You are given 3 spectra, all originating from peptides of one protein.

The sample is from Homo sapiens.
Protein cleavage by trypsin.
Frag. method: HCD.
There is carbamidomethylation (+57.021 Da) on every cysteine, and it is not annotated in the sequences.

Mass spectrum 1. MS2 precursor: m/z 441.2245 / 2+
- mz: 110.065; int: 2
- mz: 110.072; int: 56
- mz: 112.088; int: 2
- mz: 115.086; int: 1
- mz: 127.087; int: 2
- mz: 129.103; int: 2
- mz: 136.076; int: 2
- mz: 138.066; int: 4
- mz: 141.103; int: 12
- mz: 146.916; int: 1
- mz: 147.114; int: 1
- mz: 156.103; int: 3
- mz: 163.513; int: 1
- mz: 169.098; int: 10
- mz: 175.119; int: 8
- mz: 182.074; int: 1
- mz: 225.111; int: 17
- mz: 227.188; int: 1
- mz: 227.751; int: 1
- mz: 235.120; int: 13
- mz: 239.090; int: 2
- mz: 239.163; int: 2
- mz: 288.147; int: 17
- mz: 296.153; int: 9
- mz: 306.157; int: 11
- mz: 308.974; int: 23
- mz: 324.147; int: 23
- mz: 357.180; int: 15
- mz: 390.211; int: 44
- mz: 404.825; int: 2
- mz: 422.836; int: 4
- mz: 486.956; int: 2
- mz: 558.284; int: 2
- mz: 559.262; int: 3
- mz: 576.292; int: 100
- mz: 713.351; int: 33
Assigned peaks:
ion	m/z
imm. H	110.07
imm. R-NH3	112.09
a2	141.10
b2	169.10
y1	175.12
int. PH	235.12
b3-H2O	288.15
int. HW-CO	296.15
b3	306.16
int. HW	324.15
y5²⁺	357.18
y3	390.21
y4-H2O	558.28
y4-NH3	559.26
y4	576.29
y5	713.35
Peptide candidates:
  APHWTNR [fairly high]

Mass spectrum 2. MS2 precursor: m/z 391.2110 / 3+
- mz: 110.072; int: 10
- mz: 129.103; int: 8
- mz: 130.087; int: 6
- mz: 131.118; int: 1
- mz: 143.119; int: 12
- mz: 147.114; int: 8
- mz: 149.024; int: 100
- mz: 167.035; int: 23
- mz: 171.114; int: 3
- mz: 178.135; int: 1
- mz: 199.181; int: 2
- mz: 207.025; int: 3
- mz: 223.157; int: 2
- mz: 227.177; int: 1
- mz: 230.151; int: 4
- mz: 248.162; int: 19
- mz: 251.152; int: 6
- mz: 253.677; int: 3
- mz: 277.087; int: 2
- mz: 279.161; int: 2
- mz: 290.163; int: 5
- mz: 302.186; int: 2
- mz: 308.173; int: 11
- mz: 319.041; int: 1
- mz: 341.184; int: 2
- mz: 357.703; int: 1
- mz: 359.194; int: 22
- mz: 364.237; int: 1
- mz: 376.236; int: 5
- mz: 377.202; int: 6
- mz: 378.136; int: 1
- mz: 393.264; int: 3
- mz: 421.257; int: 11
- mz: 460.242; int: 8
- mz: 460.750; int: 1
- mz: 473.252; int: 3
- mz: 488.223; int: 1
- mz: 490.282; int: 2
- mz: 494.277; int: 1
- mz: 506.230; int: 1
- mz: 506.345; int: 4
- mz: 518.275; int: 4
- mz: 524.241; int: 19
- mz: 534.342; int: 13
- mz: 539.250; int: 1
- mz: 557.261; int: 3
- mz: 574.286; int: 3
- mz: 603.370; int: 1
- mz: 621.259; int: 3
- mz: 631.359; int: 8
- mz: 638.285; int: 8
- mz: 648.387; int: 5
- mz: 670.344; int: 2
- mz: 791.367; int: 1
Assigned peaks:
ion	m/z
imm. H	110.07
y1-H2O	129.10
y1-NH3	130.09
a2	143.12
y1	147.11
b2	171.11
int. LL-CO	199.18
int. LH-CO	223.16
int. LL	227.18
y2-H2O	230.15
y2	248.16
int. LH	251.15
int. M[Oxidation]E	277.09
b3-H2O	290.16
b3	308.17
y3-H2O	359.19
int. LHL	364.24
y3	377.20
int. M[Oxidation]ET	378.14
a4	393.26
b4	421.26
y4-CH4SO	460.24
y4-H2O	506.23
a5	506.35
y4	524.24
b5	534.34
y5-CH4SO	574.29
y5-NH3	621.26
b6-NH3	631.36
y5	638.29
b6	648.39
Peptide candidates:
  GLHLLNM[Oxidation]ETK [high]

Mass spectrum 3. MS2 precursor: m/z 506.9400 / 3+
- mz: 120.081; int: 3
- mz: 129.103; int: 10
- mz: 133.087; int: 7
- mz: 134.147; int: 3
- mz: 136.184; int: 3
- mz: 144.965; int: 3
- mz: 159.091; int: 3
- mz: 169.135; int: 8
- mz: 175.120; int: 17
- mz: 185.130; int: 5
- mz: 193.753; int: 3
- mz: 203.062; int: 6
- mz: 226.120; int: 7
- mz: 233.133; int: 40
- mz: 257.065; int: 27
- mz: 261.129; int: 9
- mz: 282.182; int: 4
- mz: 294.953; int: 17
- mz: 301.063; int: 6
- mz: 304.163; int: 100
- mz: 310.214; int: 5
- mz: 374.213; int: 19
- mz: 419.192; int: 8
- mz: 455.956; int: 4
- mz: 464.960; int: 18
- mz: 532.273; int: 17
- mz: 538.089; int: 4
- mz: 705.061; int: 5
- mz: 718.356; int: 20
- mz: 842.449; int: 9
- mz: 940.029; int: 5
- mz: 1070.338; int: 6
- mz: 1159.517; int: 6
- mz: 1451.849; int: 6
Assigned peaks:
ion	m/z
imm. W	159.09
y1	175.12
int. IA	185.13
a2	233.13
b2	261.13
y2	304.16
b3-CH4SO	310.21
b3	374.21
y3	419.19
y4	532.27
y5	718.36
Peptide candidates:
  M[Oxidation]LIALDKWLDER [high]

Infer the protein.
Krev interaction trapped protein 1 (KRIT1, O00522).

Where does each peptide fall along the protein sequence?
MLIALDKWLDER (156-167), APHWTNR (594-600), GLHLLNMETK (666-675).

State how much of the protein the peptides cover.
That is 29 of 736 residues, so 4%.